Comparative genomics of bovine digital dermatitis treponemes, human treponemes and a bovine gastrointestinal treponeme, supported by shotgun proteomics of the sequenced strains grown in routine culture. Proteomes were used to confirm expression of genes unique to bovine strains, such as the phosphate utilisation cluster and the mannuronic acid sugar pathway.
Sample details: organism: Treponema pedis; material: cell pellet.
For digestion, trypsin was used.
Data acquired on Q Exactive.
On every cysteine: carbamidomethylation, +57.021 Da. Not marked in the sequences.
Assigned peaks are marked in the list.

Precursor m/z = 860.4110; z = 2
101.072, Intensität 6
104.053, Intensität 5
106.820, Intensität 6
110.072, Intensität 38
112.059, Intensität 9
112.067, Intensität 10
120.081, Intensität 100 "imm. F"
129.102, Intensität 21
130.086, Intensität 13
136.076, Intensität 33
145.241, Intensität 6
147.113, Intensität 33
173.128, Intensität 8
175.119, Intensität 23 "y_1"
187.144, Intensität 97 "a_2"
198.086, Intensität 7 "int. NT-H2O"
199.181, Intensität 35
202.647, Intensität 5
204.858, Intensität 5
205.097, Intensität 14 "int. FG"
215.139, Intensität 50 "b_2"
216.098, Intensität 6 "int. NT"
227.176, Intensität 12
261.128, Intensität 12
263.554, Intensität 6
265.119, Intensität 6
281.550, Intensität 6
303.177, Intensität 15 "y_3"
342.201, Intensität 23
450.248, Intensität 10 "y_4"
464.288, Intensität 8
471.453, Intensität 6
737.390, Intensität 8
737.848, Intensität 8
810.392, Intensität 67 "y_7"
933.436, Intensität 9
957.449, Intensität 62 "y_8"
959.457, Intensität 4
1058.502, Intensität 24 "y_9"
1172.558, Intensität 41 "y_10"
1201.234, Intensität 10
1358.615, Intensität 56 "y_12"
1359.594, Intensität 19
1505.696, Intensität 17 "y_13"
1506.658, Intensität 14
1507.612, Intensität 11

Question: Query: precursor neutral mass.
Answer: 1718.807 Da, which is the difference m/z − 1.00728 multiplied by 2.

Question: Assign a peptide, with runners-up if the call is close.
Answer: TLFGENTFSCIFGAR, secure

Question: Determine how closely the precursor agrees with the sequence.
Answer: Theory gives m/z 860.4116; the error is then -0.7 ppm.

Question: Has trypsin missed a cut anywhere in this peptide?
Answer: No.

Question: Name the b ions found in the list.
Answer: b2.

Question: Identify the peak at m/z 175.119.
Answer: m/z: 175.119 | Ion: y_1 | Description: the last residue (R), charge 1+